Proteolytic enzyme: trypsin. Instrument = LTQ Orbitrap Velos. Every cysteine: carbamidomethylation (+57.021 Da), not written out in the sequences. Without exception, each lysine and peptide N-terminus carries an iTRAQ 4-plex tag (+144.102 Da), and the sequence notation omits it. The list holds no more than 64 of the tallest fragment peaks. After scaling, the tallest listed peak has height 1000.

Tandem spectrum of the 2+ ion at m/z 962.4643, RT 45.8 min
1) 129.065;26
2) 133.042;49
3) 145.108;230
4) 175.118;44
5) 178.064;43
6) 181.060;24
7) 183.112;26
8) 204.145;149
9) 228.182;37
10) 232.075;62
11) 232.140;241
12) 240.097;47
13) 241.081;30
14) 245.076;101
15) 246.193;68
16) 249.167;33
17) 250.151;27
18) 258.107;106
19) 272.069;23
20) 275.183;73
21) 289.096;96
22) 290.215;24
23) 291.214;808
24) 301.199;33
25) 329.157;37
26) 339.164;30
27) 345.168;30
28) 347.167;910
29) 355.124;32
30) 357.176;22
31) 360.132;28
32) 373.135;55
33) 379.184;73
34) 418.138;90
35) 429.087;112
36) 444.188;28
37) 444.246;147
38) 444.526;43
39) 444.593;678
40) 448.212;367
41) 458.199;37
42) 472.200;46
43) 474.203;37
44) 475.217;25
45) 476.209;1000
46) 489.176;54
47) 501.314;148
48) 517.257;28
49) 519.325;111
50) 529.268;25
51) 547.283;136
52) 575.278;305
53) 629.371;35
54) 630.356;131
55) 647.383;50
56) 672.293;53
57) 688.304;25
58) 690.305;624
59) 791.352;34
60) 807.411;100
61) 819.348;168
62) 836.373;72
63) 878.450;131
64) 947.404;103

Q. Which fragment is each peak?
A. C(cam) immonium (133.04) | cleaved tag (145.11) | a1 (204.15) | int(AC) (232.08) | b1 (232.14) | int(EQ-H2O) (240.10) | int(DE) (245.08) | int(EQ) (258.11) | int(CQ) (289.10) | y1 (291.21) | b2-H2O (329.16) | int(EQV-H2O) (339.16) | b2 (347.17) | int(DEQ-H2O) (355.12) | int(EQV) (357.18) | int(ACQ) (360.13) | int(DEQ) (373.14) | int(CQE) (418.14) | a3 (448.21) | b3-H2O (458.20) | int(VDEQ) (472.20) | b3 (476.21) | int(ACQE) (489.18) | y3-H2O (501.31) | y3 (519.33) | a4 (547.28) | b4 (575.28) | y4-H2O (629.37) | y4-NH3 (630.36) | y4 (647.38) | b5-H2O (672.29) | b5 (690.31) | a6 (791.35) | y5 (807.41) | b6 (819.35) | y6 (878.45) | b7 (947.40)

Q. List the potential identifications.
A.
- SDEVDEQVACQEVK - near certain, 99%

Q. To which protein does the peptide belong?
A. A-kinase anchor protein 12 (AKAP12, Q02952), residues 1512 to 1525.

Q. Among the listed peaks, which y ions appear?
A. y1, y3, y4, y5 and y6.

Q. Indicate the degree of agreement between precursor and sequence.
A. The computed m/z is 962.4640; the error is therefore +0.3 ppm.